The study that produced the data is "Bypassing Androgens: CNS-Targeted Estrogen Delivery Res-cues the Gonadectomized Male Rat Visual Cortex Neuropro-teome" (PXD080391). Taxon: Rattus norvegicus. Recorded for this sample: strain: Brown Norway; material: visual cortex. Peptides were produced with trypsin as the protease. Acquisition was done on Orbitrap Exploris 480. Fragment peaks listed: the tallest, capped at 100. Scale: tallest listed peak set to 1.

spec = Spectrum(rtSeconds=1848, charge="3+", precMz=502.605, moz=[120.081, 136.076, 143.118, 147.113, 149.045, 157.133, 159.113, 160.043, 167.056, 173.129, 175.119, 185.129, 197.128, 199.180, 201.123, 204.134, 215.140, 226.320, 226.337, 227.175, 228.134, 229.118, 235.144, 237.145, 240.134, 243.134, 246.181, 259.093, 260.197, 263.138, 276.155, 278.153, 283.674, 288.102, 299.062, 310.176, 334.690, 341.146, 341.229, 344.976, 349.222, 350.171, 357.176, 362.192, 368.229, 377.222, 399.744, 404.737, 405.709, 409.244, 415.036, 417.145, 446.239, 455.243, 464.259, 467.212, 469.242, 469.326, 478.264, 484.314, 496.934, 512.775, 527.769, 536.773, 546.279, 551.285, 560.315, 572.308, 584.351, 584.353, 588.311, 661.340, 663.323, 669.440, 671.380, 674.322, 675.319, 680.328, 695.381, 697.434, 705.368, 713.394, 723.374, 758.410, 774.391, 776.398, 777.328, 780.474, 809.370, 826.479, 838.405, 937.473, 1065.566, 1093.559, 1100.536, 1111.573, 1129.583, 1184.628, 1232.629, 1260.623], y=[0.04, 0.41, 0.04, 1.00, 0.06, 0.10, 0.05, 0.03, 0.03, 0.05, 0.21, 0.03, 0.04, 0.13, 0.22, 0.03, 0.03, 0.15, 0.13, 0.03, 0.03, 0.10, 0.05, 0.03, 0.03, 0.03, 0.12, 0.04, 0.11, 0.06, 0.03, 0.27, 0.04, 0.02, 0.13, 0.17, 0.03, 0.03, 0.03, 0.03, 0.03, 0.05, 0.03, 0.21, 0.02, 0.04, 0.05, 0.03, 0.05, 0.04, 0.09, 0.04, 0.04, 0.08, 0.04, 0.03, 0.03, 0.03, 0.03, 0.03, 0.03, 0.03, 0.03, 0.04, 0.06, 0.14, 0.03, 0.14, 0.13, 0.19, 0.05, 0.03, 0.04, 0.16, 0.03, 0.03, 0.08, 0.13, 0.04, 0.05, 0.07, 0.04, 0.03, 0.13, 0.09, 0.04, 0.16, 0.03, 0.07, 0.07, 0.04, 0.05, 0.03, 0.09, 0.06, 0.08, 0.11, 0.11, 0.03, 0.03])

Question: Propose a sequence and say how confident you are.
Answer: ALRKDIEESSMVK
Confidence: very strong, 99%
Competing matches: n/a

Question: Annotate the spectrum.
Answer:
- y1, 147.113
- y2, 246.181
- y3, 377.222
- y5, 551.285
- y6, 680.328
- y7, 809.370
- y11^2+, 661.340
- b2, 185.129
- b3, 341.229
- b4, 469.326
- b5, 584.351
- b6, 697.434
- b6^2+, 349.222
- b7, 826.479
- b8^2+, 478.264
- b10, 1129.583
- b11, 1260.623
- y4-H2O, 446.239
- b5-H2O^2+, 283.674
- b7-H2O^2+, 404.737
- b9-H2O^2+, 512.775
- b10-H2O, 1111.573
- a2, 157.133
- a6, 669.440
- a11, 1232.629
Further peaks fit a co-eluting peptide: SRKESYSVYVYK (3+, m/z 503.60): y2 310.176, y3 409.244, y4 572.308, b5 588.311, y5 671.380, y6 758.410, b7 838.405, b8 937.473, b9 1100.536